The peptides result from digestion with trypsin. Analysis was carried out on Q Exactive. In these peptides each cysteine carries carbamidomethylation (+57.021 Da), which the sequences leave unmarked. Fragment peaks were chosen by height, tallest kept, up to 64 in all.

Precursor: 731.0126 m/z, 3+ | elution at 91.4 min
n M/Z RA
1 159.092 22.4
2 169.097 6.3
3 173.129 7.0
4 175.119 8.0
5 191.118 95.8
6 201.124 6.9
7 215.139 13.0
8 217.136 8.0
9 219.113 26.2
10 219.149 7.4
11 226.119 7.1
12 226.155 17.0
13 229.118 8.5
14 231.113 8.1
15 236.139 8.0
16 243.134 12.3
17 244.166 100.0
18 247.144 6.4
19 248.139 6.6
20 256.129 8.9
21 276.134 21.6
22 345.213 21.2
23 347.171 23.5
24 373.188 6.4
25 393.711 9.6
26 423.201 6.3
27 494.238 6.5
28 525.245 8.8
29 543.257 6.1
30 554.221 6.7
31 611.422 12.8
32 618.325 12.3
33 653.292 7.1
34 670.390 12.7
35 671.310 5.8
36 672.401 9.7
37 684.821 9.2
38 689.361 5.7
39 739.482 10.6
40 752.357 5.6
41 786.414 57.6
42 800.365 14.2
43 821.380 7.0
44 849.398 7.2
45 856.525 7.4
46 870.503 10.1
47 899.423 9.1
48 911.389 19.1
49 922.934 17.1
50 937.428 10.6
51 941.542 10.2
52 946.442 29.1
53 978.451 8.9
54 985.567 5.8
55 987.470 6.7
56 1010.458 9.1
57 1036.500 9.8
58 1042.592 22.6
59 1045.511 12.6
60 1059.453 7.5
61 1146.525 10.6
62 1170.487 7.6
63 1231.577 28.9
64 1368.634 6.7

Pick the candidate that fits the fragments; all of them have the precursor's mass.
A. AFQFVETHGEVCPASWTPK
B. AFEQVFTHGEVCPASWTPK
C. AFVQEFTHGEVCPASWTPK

A = AFQFVETHGEVCPASWTPK.

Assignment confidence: 0.99
Explained peaks: y2 (244.166), a2 (191.118), y7 (786.414), y8 (946.442), y11 (1231.577), b2 (219.113), b3 (347.171), immonium W (159.092), int(FQ) (276.134), y3 (345.213), y16^2+ (922.934), y2-H2O (226.155), y9 (1045.511), y5 (618.325), b10 (1146.525), y7^2+ (393.711), y12^2+ (684.821), y17-NH3^2+ (978.451), int(PAS) (256.129), int(VE) (229.118), int(FV-CO) (219.149), y15^2+ (849.398), int(VE-CO) (201.124), y12 (1368.634), int(FQ-CO) (248.139), b4 (494.238), int(FV) (247.144), int(PA) (169.097), int(FQF) (423.201), int(PASWT) (543.257), y6 (689.361)